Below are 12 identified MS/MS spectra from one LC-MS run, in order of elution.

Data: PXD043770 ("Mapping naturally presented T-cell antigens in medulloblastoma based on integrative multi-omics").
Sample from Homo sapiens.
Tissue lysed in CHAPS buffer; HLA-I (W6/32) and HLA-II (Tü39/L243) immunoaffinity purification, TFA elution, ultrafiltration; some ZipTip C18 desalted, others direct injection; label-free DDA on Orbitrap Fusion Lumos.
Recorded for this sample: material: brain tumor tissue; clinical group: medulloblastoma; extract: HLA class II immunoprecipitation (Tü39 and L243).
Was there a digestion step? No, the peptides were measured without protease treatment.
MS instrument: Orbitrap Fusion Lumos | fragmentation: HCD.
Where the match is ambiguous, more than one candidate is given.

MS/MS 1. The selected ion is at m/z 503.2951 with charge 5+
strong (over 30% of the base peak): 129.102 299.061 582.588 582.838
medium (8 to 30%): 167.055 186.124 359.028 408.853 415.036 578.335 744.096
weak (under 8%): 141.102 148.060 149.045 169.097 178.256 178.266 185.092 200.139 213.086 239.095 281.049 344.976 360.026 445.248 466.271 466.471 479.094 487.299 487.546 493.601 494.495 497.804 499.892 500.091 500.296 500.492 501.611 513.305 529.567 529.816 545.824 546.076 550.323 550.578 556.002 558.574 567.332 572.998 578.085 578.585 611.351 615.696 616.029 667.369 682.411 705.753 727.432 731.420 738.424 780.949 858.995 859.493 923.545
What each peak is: y1 +E at 148.060, y9++ at 567.332, y11++ +AE at 667.369, y11+++ at 445.248, y12++ +K at 731.420, y13++ +V at 780.949, y15++ +GV at 858.995, y15+++ at 572.998, y16+++ +K at 615.696, y19+++ +AAK at 705.753, y20+++ +D at 744.096, y21^5 +P at 466.271, b2 +GK at 186.124, b2-NH3 at 169.097, precursor-NH3^5 at 499.892, y21^5 iso1 at 466.471, precursor-NH3^5 iso1 at 500.091, precursor-NH3^5 iso2 at 500.296, precursor-NH3^5 iso3 at 500.492, y16+++ iso1 at 616.029, y15++ iso1 at 859.493
Match: GKPDAAKKGVVKAEKSKKKKEEE [0.90]

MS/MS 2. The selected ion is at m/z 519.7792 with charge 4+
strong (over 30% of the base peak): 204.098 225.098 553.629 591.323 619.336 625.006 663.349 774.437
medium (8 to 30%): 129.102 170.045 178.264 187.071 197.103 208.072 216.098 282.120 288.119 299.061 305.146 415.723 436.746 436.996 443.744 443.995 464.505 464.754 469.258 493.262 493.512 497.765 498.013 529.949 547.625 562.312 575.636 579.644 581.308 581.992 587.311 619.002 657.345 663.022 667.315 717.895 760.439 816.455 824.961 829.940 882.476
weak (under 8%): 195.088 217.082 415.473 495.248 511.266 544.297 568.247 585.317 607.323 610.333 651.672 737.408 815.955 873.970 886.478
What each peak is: y2 +NA at 204.098, y3 +T at 305.146, b2 +SH at 225.098, b3 +G at 282.120, b6 +SAQ at 568.247, b7 +V at 667.315, b10++ +KGH at 495.248, b16+++ at 529.949, b17++ +A at 829.940, b17+++ at 553.629, b18++ +L at 886.478, b18+++ at 591.323, b19+++ +T at 625.006, b20+++ +N at 663.022, y2-NH3 at 187.071, y3-NH3 at 288.119, a2 at 197.103, internal HG at 195.088, internal TN at 216.098
Match: SHGSAQVKGHGKKVADALTNA [0.99]

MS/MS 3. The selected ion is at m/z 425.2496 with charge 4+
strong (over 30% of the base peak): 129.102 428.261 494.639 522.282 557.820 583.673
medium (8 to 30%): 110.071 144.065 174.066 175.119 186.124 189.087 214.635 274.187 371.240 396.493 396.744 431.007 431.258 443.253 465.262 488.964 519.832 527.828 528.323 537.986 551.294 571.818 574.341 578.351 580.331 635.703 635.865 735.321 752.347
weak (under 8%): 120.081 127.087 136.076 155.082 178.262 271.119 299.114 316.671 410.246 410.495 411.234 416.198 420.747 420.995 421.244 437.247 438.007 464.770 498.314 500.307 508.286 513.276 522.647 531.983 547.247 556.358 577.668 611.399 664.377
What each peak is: y1 +R at 175.119, y2 +V at 274.187, y3 +P at 371.240, y3++ at 186.124, y4 +G at 428.261, y4++ at 214.635, y5 +K at 556.358, y9++ at 519.832, y13+++ at 494.639, y14+++ +T at 528.323, y14++++ at 396.493, b5 at 547.247, b8++ +IIR at 465.262, b9++ +N at 522.282, b10++ +V at 571.818, b11++ +K at 635.865, b12++ +G at 664.377, b12+++ at 443.253, y4-NH3 at 411.234, b9-H2O++ at 513.276, a2 at 189.087, precursor-H2O++++ at 420.747, precursor-NH3++++ at 420.995, internal GP-CO at 127.087, internal GP at 155.082, internal RNVK at 498.314, y14++++ iso1 at 396.744, precursor-NH3++++ iso1 at 421.244
Match: DTSRSIIRNVKGPVR [0.99]

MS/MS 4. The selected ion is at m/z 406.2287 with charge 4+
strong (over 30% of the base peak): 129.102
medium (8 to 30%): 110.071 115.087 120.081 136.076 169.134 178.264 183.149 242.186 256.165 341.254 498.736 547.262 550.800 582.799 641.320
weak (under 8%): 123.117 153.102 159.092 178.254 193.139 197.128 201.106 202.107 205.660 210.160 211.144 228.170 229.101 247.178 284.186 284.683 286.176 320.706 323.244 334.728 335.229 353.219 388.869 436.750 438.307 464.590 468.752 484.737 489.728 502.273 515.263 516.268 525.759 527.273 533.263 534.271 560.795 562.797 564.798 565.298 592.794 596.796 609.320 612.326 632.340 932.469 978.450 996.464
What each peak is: y3 +PVA at 286.176, y6++ +KKY at 353.219, y9++ +M(+15.99)NS at 527.273, y10++ +M at 592.794, y11++ +P at 641.320, b2 +IK at 242.186, b3 +V at 341.254, b4 +P at 438.307, y10-CH4SO++ at 560.795, y11-CH4SO++ at 609.320, b3-H2O at 323.244, b4-NH3++ at 211.144, Imm-Y at 136.076
Match: IKVPMM(+15.99)NSKKYPVA [0.85]

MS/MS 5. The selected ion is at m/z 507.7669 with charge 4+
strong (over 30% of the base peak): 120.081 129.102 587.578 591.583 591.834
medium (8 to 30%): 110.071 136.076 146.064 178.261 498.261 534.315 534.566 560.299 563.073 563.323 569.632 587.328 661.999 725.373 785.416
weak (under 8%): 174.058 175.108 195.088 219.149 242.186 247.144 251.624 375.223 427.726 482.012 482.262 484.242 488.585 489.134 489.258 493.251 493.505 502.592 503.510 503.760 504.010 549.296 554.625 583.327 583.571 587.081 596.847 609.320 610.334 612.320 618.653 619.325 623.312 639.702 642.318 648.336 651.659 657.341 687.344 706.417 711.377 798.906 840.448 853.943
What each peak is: y2 +VG at 175.108, y6 at 687.344, b4 at 484.242, b9++ at 549.296, b13++ at 785.416, b14++ +H at 853.943, b14+++ at 569.632, b15+++ +F at 618.653, precursor-NH3++++ at 503.510, Imm-H at 110.071, Imm-F at 120.081, precursor-NH3++++ iso1 at 503.760, precursor-NH3++++ iso2 at 504.010
Match: (+42.01)-SKPELKEDKMLEVHFVG [0.90]

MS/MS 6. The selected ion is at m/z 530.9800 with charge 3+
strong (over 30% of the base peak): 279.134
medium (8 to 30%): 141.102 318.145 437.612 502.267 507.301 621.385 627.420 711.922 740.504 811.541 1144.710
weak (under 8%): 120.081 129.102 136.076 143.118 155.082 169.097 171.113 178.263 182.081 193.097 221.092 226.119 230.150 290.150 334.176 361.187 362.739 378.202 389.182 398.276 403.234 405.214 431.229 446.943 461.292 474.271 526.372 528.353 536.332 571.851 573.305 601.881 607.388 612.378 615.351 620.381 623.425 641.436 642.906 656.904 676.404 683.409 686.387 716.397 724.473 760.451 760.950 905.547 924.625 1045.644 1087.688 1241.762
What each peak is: y1 +Y at 182.081, y2 +P at 279.134, y3 +V at 378.202, y6 +KVA at 676.404, y8 +TK at 905.547, y11++ +LAI at 601.881, y12++ +Y at 683.409, y13++ +G at 711.922, y14++ +P at 760.451, y14+++ at 507.301, b2 +AP at 169.097, b3 +G at 226.119, b4 +Y at 389.182, b5 +L at 502.267, b6 +A at 573.305, b7 +I at 686.387, b11++ at 571.851, b13++ +AV at 656.904, y4-H2O at 431.229, y10-H2O++ at 536.332, a2 at 141.102, a4 at 361.187, a5 at 474.271, internal VA-CO at 143.118, internal PG at 155.082, internal VA at 171.113, internal GY-CO at 193.097, internal GY at 221.092, internal TK at 230.150, internal PGY at 318.145, internal GYL at 334.176, internal KVAV at 398.276, internal GYLA at 405.214, internal PGYLAI at 615.351, Imm-Y at 136.076, y14++ iso1 at 760.950
Match: APGYLAITKKVAVPY [0.99]

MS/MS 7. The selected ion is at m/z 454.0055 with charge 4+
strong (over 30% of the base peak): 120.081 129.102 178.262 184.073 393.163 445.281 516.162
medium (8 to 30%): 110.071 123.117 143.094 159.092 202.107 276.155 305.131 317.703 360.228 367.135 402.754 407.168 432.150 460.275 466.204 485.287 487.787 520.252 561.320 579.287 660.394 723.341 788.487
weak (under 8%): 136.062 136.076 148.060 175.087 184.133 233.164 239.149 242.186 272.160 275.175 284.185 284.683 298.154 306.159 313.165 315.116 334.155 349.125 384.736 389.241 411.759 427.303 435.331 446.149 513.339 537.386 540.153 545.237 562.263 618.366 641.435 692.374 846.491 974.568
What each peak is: y1 +E at 148.060, y2 +K at 276.155, y3 +L at 389.241, y4 +A at 460.275, y6 +SL at 660.394, y7 +K at 788.487, y8 +W at 974.568, y8++ at 487.787, y9++ +F at 561.320, b3 +NDH at 367.135, b3++ at 184.073, b4 +V at 466.204, b5 +L at 579.287, b6 +L at 692.374, b3-H2O at 349.125, b5-NH3 at 562.263, internal SLA at 272.160, Imm-H at 110.071, Imm-F at 120.081, Imm-W at 159.092
Match: NDHVLLFWKSLALKE [0.99]

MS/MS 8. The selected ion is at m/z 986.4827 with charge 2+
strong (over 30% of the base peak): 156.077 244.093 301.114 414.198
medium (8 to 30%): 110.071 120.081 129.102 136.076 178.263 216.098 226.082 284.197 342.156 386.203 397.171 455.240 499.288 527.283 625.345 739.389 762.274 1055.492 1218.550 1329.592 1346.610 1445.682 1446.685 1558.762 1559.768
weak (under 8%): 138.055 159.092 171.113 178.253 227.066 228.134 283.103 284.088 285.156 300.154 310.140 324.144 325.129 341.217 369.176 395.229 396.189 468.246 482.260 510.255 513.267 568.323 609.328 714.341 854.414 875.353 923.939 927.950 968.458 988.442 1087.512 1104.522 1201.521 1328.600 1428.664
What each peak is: y1 +H at 156.077, y2 +W at 342.156, y3 +L at 455.240, y4 +I at 568.323, y5 +G at 625.345, y6 +N at 739.389, y7 +D at 854.414, y8 +N at 968.458, y9 +S at 1055.492, y10 +Y at 1218.550, y11 +Q at 1346.610, y12 +V at 1445.682, y13 +I at 1558.762, b2 +NE at 244.093, b3 +G at 301.114, b4 +L at 414.198, b5 +I at 527.283, y2-H2O at 324.144, y10-NH3 at 1201.521, y11-H2O at 1328.600, y12-NH3 at 1428.664, y12-H2O++ at 714.341, b2-H2O at 226.082, b2-NH3 at 227.066, b3-H2O at 283.103, b3-NH3 at 284.088, b4-H2O at 396.189, b4-NH3 at 397.171, b5-NH3 at 510.255, b6-NH3 at 609.328, a2 at 216.098, a4 at 386.203, a5 at 499.288, internal GL at 171.113, internal VQ at 228.134, internal GLI at 284.197, internal NGI at 285.156, internal EGL at 300.154, internal IVQ at 341.217, Imm-H at 110.071, Imm-Y at 136.076, Imm-W at 159.092, y12 iso1 at 1446.685, y13 iso1 at 1559.768
Match: NEGLIVQYSNDNGILWH [0.99]

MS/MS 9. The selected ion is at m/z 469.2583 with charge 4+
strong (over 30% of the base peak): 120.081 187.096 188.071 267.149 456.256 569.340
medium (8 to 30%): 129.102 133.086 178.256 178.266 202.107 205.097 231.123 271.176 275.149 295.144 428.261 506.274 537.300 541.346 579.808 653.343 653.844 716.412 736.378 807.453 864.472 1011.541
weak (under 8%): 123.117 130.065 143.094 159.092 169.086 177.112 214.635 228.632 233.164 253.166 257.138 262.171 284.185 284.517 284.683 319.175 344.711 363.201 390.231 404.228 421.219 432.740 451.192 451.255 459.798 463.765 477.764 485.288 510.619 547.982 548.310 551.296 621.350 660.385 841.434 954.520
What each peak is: y1 +W at 205.097, y4 +RFI at 621.350, y5 +D at 736.378, y6 +K at 864.472, y6++ at 432.740, y7 +F at 1011.541, y7++ at 506.274, y8++ +F at 579.808, y9++ +F at 653.343, b4 at 456.256, b4++ at 228.632, b5 +I at 569.340, b6 +F at 716.412, b2-NH3 at 253.166, a4 at 428.261, a5 at 541.346, internal FF-CO at 267.149, internal FF at 295.144, Imm-F at 120.081, Imm-W at 159.092, y9++ iso1 at 653.844
Match: IRGEIFFFKDRFIW [0.99]

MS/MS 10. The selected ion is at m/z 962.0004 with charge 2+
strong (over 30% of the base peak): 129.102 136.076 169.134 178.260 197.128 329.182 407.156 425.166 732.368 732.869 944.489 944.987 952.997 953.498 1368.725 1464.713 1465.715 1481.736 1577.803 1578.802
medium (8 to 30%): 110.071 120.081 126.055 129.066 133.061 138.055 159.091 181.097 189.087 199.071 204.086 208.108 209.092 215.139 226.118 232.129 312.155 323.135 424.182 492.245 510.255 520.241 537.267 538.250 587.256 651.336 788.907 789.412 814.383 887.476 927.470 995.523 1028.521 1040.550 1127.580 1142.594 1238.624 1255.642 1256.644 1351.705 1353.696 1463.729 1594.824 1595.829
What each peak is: y1 +N at 133.061, y2 +V at 232.129, y3 +P at 329.182, y8 at 1028.521, y9 +V at 1127.580, y10 +Q at 1255.642, y11 +I at 1368.725, b2 +QP at 226.118, b12 at 1481.736, b13 +I at 1594.824, y3-NH3 at 312.155, y10-NH3 at 1238.624, y11-NH3 at 1351.705, b2-H2O at 208.108, b2-NH3 at 209.092, b3-H2O at 323.135, b4-H2O at 424.182, b4-NH3 at 425.166, b5-H2O at 537.267, b5-NH3 at 538.250, b6-NH3 at 651.336, b12-H2O at 1463.729, b12-NH3 at 1464.713, b12-H2O++ at 732.368, b13-NH3 at 1577.803, b13-H2O++ at 788.907, precursor-H2O++ at 952.997, internal PV-CO at 169.134, internal PV at 197.128, internal TI at 215.139, internal WRED at 587.256, Imm-W at 159.091, b12-H2O++ iso1 at 732.869, b13-H2O++ iso1 at 789.412, precursor-H2O++ iso1 at 953.498, y10 iso1 at 1256.644, b12-NH3 iso1 at 1465.715, b13-NH3 iso1 at 1578.802, b13 iso1 at 1595.829
Match: QPDTIIQVWREDIPVN [0.99]

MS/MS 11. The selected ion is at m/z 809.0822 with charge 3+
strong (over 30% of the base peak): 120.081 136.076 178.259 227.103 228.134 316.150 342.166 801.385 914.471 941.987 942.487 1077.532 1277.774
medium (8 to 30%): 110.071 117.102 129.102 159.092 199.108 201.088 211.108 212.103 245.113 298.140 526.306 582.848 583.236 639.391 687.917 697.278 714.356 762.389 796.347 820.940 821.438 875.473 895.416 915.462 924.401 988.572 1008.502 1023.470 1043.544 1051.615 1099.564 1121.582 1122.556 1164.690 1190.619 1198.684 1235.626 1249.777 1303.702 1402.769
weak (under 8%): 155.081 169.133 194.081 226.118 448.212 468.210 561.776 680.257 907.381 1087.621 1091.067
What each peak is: y3 +PEA at 316.150, y7 at 714.356, y8 +S at 801.385, y9 +L at 914.471, y10 +Y at 1077.532, y11 +I at 1190.619, y12 +I at 1303.702, y13 +V at 1402.769, y21++ at 1099.564, b2 +VQ at 228.134, b9 at 924.401, b10 +V at 1023.470, b12 +VI at 1235.626, y2-H2O at 201.088, y3-H2O at 298.140, b2-NH3 at 211.108, b9-NH3 at 907.381, internal PSGPE at 468.210, internal PSGPED at 583.236, Imm-Y at 136.076
Match: VQPSGPEDNVVIIYLSRAGNPEA [0.90]
Looks chimeric with: GILHFIDRVLLPPE, charge 2, m/z 809.97; its peaks: y2 at 245.113, y3 at 342.166, y9 at 1051.615, b10 at 1164.690, y10 at 1198.684, b11 at 1277.774

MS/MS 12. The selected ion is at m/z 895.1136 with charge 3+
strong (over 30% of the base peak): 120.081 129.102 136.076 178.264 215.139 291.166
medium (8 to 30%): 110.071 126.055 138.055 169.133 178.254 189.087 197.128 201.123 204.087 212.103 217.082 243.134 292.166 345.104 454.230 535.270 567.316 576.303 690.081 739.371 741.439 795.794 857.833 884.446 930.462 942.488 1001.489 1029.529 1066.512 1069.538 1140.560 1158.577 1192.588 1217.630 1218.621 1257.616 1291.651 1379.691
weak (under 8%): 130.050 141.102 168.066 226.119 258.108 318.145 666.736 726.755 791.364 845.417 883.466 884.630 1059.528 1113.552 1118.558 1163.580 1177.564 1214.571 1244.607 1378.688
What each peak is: y3 +KSG at 291.166, y4 +Y at 454.230, y5 +L at 567.316, y8 +DFL at 942.488, y9 +S at 1029.529, y10 +Y at 1192.588, y11 +V at 1291.651, y12 +S at 1378.688, b2 +EI at 243.134, b11 at 1158.577, y20-H2O++ at 1066.512, b8-H2O at 883.466, b8-NH3 at 884.446, b10-H2O at 1069.538, b10-H2O++ at 535.270, b11-H2O at 1140.560, a2 at 215.139, internal PV-CO at 169.133, internal PV at 197.128, internal EGA at 258.108, internal YK at 292.166, Imm-F at 120.081, Imm-Y at 136.076
Match: EIYKNGPVEGAFSVYSDFLLYKSG [0.90]